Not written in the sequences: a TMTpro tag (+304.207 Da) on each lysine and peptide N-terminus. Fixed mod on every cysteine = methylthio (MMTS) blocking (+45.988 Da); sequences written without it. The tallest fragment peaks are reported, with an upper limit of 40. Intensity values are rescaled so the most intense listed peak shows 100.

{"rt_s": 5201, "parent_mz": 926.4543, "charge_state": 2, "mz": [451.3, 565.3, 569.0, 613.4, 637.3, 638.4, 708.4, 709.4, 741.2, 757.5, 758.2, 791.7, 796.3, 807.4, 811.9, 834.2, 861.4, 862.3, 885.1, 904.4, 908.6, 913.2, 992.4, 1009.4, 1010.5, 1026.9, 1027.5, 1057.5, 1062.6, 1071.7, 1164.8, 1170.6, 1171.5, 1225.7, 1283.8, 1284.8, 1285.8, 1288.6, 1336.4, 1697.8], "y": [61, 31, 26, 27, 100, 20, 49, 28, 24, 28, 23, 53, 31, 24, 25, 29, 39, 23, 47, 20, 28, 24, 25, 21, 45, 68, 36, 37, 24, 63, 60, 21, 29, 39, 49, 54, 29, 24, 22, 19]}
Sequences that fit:
1) EMPQAPVLISCADQ, fairly high, 90%
Chemical formula: C72[13C]7H131N17[15N]2O25S3 | Mass error: +2.1 ppm | Share of listed intensity explained: 18% | Backbone bonds with an ion: 6 of 13 | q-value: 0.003 | From protein: HMG box transcription factor BBX (BBX, Q8WY36) | Species: Homo sapiens | Measured neutral mass: 1850.894 Da
Fragment matches: 569.0 = y5, 1062.6 = y10, 565.3 = b2, 861.4 = b5, 1057.5 = b7, 1170.6 = b8, 1283.8 = b9, 862.3 = b5 M+1

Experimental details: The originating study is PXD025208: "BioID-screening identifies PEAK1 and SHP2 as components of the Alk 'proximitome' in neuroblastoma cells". Species: Homo sapiens. Sample details: strain: neuroblastoma cell line expressing inducible ALK-BirA*; material: cells; extract: streptavidin pull-down of biotinylated proteins. Protease for the digest: trypsin. Data were collected with CID fragmentation on Orbitrap Fusion Lumos. Expect fragment mass errors of up to 0.5 m/z.